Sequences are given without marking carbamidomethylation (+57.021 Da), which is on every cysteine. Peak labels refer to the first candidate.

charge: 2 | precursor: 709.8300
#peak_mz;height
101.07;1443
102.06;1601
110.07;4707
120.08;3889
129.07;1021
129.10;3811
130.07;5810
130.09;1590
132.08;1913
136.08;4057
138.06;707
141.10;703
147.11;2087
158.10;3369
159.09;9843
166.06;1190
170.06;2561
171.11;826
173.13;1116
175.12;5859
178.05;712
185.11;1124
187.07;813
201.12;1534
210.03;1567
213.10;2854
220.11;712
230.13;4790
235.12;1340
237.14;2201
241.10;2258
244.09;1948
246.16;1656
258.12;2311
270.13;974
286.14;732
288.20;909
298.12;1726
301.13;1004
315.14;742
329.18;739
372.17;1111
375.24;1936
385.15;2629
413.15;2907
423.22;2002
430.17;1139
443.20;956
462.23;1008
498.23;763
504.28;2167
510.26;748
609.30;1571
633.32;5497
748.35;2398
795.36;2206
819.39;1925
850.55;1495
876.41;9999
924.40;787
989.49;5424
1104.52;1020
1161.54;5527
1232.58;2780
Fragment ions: 876.41 y8, 159.09 immonium W, 175.12 y1, 1161.54 y11, 633.32 y5, 989.49 y9, 230.13 a2, 1232.58 y12, 748.35 y6, 258.12 b2, 504.28 y4, 244.09 int AGD, 375.24 y3, 819.39 y7, 102.06 immonium E, 201.12 int SI, 101.07 int AG-28, 430.17 b4, 173.13 int SI-28, 129.07 int AG, 1104.52 y10, 288.20 y2, 171.11 int LG, 187.07 int AD, 315.14 b3, 286.14 int GDL
Suggested sequence: WAGDLGADEESIR
How sure: very strong, 99%
Other possibilities: n/a
Calculated mass: 1417.6474 Da | Mass error: -1.4 ppm | Protein: Protein FAM47A (FAM47A, Q5JRC9) | Protein positions: 614-626 | Measured neutral mass: 1417.645 Da

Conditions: Biological source: Homo sapiens. Conditions of this sample: material: ejaculated spermatozoa. enzyme=trypsin. Fragmentation = HCD.